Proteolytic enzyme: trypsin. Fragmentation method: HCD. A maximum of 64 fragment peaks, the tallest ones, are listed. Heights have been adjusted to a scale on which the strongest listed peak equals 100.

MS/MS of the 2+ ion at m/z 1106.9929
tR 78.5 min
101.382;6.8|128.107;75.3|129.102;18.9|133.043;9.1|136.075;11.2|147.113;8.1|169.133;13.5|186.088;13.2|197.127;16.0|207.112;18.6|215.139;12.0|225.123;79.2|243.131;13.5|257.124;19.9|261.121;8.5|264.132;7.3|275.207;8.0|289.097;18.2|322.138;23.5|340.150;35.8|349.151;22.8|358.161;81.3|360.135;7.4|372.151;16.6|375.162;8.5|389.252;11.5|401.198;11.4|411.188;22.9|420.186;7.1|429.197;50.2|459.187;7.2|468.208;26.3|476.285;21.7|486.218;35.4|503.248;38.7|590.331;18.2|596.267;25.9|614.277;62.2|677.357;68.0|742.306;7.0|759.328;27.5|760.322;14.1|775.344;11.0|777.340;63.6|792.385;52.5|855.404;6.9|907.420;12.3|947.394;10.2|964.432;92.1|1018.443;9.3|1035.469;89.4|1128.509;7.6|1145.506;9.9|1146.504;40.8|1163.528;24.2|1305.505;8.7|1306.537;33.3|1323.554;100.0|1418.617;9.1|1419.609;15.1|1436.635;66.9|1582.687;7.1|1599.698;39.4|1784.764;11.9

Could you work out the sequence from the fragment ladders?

At charge 2+, a precursor m/z of 1106.9929 gives a neutral mass of 2211.971 Da.

y ions read from the C-terminal end; the starting point is water plus a proton (19.018):
y1 147.113: +128.095 = K
y2 275.207: +128.094 = K
y3 389.252: +114.045 = N
y4 476.285: +87.033 = S
y5 590.331: +114.046 = N
y6 677.357: +87.026 = S
y7 792.385: +115.028 = D
y8 907.420: +115.035 = D
y9 964.432: +57.012 = G
y10 1035.469: +71.037 = A
y11 1163.528: +128.059 = Q
y12 1323.554: +160.026 = C(+57.02)
y13 1436.635: +113.081 = L/I
y14 1599.698: +163.063 = Y
y16 1784.764: +185.066 = maybe A + N, or G + Q; order not shown
Interval from the last y ion to the full peptide (MH+): 428.21 = a stretch that the mass alone does not identify

b-ion series, N-terminus onward, starting at 1.007 (a proton):
b2 243.131: +242.124 = maybe E + L/I, or K + N; order not shown
b3 358.161: +115.030 = D
b4 429.197: +71.036 = A
b5 486.218: +57.021 = G
b6 614.277: +128.059 = Q
b7 777.340: +163.063 = Y

These singly charged ions give only part of the sequence: [242.124 Da]DAGQYLC(cam)QAGDDSNSNKK. I and L are not distinguished.

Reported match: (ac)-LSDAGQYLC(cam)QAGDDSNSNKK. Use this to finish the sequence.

242.124 = (ac)-LS (calculated 242.127)
Its calculated mass is 2211.970 Da, and the precursor gives 2211.971.

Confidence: almost certain
Ions assigned: 147.113: y1, 275.207: y2, 389.252: y3, 476.285: y4, 590.331: y5, 677.357: y6, 792.385: y7, 907.420: y8, 964.432: y9, 1035.469: y10, 1163.528: y11, 1323.554: y12, 1436.635: y13, 1599.698: y14, 1784.764: y16, 243.131: b2, 358.161: b3, 429.197: b4, 486.218: b5, 614.277: b6, 777.340: b7, 129.102: y1-H2O, 947.394: y9-NH3, 1018.443: y10-NH3, 1145.506: y11-H2O, 1146.504: y11-NH3, 1306.537: y12-NH3, 1418.617: y13-H2O, 1419.609: y13-NH3, 1582.687: y14-NH3, 225.123: b2-H2O, 340.150: b3-H2O, 411.188: b4-H2O, 468.208: b5-H2O, 596.267: b6-H2O, 759.328: b7-H2O, 760.322: b7-NH3, 128.107: a1, 215.139: a2, 186.088: int GQ, 257.124: int AGQ, 289.097: int C(cam)Q, 349.151: int GQY, 360.135: int C(cam)QA, 372.151: int DAGQ, 420.186: int AGQY, 133.043: imm. C(cam), 136.075: imm. Y